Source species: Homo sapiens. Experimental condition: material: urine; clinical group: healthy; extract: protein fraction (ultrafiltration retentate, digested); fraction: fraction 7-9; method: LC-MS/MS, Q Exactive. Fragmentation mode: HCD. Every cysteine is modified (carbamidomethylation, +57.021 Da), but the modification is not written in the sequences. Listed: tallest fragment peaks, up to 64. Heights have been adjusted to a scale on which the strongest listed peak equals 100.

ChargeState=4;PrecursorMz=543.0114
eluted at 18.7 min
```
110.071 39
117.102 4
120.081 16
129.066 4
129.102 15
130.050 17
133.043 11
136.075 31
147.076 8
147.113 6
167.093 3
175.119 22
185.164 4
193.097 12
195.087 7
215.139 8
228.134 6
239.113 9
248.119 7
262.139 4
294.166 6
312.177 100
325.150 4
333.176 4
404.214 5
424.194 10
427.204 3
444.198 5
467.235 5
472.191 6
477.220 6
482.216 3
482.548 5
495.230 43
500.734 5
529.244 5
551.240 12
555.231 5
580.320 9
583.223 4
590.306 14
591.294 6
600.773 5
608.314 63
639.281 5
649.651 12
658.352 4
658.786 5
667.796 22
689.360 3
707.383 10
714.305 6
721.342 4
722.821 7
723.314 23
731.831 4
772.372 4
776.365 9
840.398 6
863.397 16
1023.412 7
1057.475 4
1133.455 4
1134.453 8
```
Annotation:
mz,ion
110.071,imm. H
129.066,int(GA)
136.075,imm. Y
167.093,int(GH-CO)
175.119,y1
195.087,int(GH)
228.134,int(VQ)
239.113,b2
248.119,b5^2
294.166,y2-H2O
312.177,y2
424.194,b4
427.204,y3
467.235,a5
477.220,b5-H2O
495.230,b5
500.734,y8^2
529.244,y9^2
580.320,a6
590.306,b6-H2O
591.294,b6-NH3
608.314,b6
639.281,y11^2
658.786,y12-H2O^2
667.796,y12^2
707.383,b7
722.821,y13-H2O^2
723.314,y13-NH3^2
731.831,y13^2
776.365,y6
863.397,y7
1057.475,y9
Peptide: HTQGALVQGGYGHSSVYDHR
How sure: 0.99
Lower-ranked matches: none close
Chemical formula: C93H137N31O30 | Calculated monoisotopic mass: 2168.0148 Da | Mass error: +0.8 ppm | Share of listed intensity explained: 70% | Bonds covered: 14 of 19 | From protein: Attractin (ATRN, O75882) | Position in protein: 491-510 | Taxon: Homo sapiens | Precursor neutral mass: 2168.016 Da | Order not fixed by the main ion series: H1-T2, Q3-G4, G10-Y11, S15-Y17